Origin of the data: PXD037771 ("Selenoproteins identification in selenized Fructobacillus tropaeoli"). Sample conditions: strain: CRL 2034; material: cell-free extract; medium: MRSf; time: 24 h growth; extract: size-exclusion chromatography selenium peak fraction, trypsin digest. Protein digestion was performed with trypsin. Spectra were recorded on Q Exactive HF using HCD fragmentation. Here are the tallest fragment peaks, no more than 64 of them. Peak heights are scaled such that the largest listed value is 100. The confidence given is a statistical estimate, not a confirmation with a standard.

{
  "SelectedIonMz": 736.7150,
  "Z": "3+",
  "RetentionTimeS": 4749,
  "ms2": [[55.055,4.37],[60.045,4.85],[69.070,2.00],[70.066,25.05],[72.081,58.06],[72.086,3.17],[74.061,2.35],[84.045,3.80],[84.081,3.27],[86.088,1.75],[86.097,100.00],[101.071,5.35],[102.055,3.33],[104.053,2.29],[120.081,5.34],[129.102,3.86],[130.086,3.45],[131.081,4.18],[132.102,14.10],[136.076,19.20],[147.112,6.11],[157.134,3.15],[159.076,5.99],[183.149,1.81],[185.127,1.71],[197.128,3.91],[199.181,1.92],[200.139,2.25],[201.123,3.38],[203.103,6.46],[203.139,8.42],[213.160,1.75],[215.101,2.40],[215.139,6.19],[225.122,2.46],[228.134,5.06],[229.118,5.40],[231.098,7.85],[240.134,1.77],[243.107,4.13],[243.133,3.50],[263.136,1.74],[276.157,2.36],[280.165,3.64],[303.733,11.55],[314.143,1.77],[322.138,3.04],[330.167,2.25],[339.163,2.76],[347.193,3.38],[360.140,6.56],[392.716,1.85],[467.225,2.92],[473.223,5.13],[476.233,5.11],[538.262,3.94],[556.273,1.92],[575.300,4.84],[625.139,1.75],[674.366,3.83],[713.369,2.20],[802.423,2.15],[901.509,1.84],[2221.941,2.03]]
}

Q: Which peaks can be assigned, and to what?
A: 147.11 = y1 | 74.06 = y1²⁺ | 276.16 = y2 | 347.19 = y3 | 476.23 = y4 | 575.30 = y5 | 674.37 = y6 | 802.42 = y7 | 901.51 = y8 | 231.10 = b2 | 360.14 = b3 | 473.22 = b4 | 129.10 = y1-H2O | 130.09 = y1-NH3 | 330.17 = y3-NH3 | 392.72 = y7-H2O²⁺ | 203.10 = a2 | 131.08 = internal SA-CO | 159.08 = internal SA | 200.14 = internal VQ-CO | 201.12 = internal SI | 213.16 = internal LV | 215.10 = internal VD | 215.14 = internal EL-CO | 225.12 = internal EL-H2O | 228.13 = internal VQ | 229.12 = internal VE | 243.13 = internal EL | 322.14 = internal SAY | 60.05 = imm. S | 72.08 = imm. V | 84.05 = imm. E-H2O | 84.08 = imm. K-NH3 | 86.10 = imm. L/I | 101.07 = imm. Q | 102.06 = imm. E | 136.08 = imm. Y

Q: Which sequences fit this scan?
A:
  TEELVSAYVDSIVQVVEAEK | 99%